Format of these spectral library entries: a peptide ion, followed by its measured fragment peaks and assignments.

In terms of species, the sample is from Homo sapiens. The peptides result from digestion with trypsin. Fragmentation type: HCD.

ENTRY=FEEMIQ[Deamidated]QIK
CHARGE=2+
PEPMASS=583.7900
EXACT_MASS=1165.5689
m/z (Th)|height|assignment
110.071|149|
120.081|1000|imm. F
129.102|237|y1-18
130.086|92|y1-17
131.118|53|
136.076|149|
143.118|37|
147.113|149|y1
157.097|38|
171.112|66|
173.128|38|
175.119|155|
181.096|22|
185.092|72|
185.128|37|
185.164|50|
186.091|121|
187.144|21|
197.128|44|
200.139|21|
201.106|21|
201.123|160|
207.112|80|
213.087|21|
215.139|63|internal IQ[Deamidated]-28
216.098|21|
217.135|38|
225.123|64|
229.118|48|
231.096|42|internal EE-28
235.107|62|
240.097|39|
242.150|103|internal QI
243.133|53|internal IQ[Deamidated]
249.123|872|a2
255.144|21|
258.107|77|internal Q[Deamidated]Q
259.092|22|internal EE
260.196|104|y2
261.090|55|internal EM
272.171|95|
277.118|495|b2
284.008|40|
284.196|38|
300.155|47|
312.146|50|
312.177|57|
315.039|63|
323.112|43|
340.140|216|
356.163|49|internal EMI-18
370.244|81|y3-18
371.190|178|internal IQ[Deamidated]Q
371.231|54|y3-17
374.174|76|internal EMI
385.207|22|
386.239|58|
388.255|81|y3
391.196|50|
406.160|175|b3
413.239|41|
456.289|66|
457.198|44|
475.242|112|
484.277|69|internal IQ[Deamidated]QI
485.206|54|
499.287|91|y4-18
502.233|59|internal MIQ[Deamidated]Q
503.220|22|internal EEMI
517.298|273|y4
523.301|22|
554.253|75|
622.306|186|
630.383|290|y5
631.278|49|
667.343|48|
710.884|49|
711.346|52|
732.396|58|
733.409|40|
735.392|126|
754.851|56|
761.421|287|y6
763.412|21|
781.382|114|
789.431|53|
803.437|54|
810.382|37|
864.432|91|
865.424|22|
872.454|112|y7-18
882.470|53|
890.464|647|y7
894.465|70|
932.475|91|
965.487|145|
1001.501|61|y8-18
1002.490|37|
1019.509|200|y8
1094.531|79|
ID confidence: confident, 99%

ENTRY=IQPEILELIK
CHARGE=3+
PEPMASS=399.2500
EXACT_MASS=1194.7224
m/z (Th)|height|assignment
129.103|220|y1-18
130.050|15|
130.087|263|y1-17
131.119|170|
147.114|554|y1
166.087|13|
197.129|90|
199.074|16|
199.109|227|internal PE-28
199.181|185|internal IL-28
208.097|38|
209.093|35|internal PE-18
214.156|20|a2
215.140|348|internal EI-28
220.629|14|
225.124|204|b2-17
226.122|20|
227.104|949|internal PE
227.176|81|internal IL
242.151|1000|b2
242.189|50|y2-18
243.134|657|internal EI
260.198|455|y2
268.166|13|
294.182|52|
308.209|51|y5^2
310.213|48|
312.193|142|
319.855|10|
322.177|100|b3-17
326.173|11|
337.153|13|internal QPE-18
338.136|95|
338.207|35|internal EIL-18
339.205|53|b3
340.188|772|internal PEI
355.162|50|internal QPE
355.237|14|
356.219|333|internal EIL
373.283|336|y3
405.217|16|
419.806|10|
422.240|18|
423.226|120|
423.286|10|
425.280|44|
440.252|38|a4
441.312|31|
450.235|77|b4-18
451.221|84|b4-17
453.273|108|internal PEIL
468.247|278|b4
469.308|18|internal ILEL
470.302|41|
477.802|16|y8^2
478.297|34|
484.316|340|y4-18
484.384|11|
502.326|777|y4
536.311|13|
553.335|54|a5
563.322|46|b5-18
564.313|55|
579.388|13|
581.331|196|b5
583.325|12|
597.393|19|y5-18
615.410|461|y5
633.281|10|
676.407|15|b6-18
694.418|11|b6
695.422|13|
728.497|84|y6
729.491|28|
838.424|11|
839.522|16|y7-18
857.539|19|y7
ID confidence: confident, 99%

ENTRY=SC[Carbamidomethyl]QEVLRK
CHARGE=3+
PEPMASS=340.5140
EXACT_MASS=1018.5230
m/z (Th)|height|assignment
101.071|221|imm. Q
102.055|98|imm. E
105.066|796|
110.071|466|
112.086|87|imm. R-17
115.086|68|
116.016|107|
120.081|102|
120.094|86|
127.086|376|
129.065|79|
129.102|235|y1-18
130.065|249|
130.086|205|y1-17
131.081|186|
133.043|297|imm. C(cam)
136.075|242|
137.103|209|
137.116|206|
144.010|78|
147.113|244|y1
154.096|93|
155.081|174|
155.127|259|
158.091|65|
161.037|81|
161.596|65|
171.149|129|
173.127|80|
175.118|364|
178.064|329|
181.059|87|
185.127|325|
195.075|73|
196.005|91|
198.990|126|
208.651|82|y3^2
212.102|106|
213.032|168|
220.074|109|a2
224.137|71|
230.112|71|
235.107|148|
240.096|79|
241.081|110|
241.644|191|
242.157|67|
244.164|66|
248.069|235|b2
253.165|238|
258.108|115|
258.186|225|y4^2
270.190|89|
272.069|100|
281.159|123|
286.187|140|y2-17
288.202|474|
289.095|143|
303.213|379|y2
311.683|95|
313.484|115|
313.682|281|
313.701|163|y5-18^2
332.186|160|
332.679|161|
345.223|240|
347.225|71|
353.224|84|
368.726|114|
369.217|126|
376.127|100|b3
377.731|550|y6-18^2
378.222|750|y6-17^2
387.270|213|
398.284|69|y3-18
399.270|158|y3-17
403.728|301|
416.297|1000|y3
417.218|202|
418.136|79|internal C[Carbamidomethyl]QE
457.744|73|y7-18^2
458.237|91|y7-17^2
458.290|78|
466.752|155|y7^2
468.203|71|
482.281|224|
498.298|94|
505.167|89|b4
507.289|158|
508.285|150|
515.365|605|y4
516.313|203|
525.311|246|
571.374|76|
609.330|118|
626.394|78|y5-18
627.341|129|
644.409|536|y5
755.438|162|y6-17
772.464|110|y6
ID confidence: confident, 99%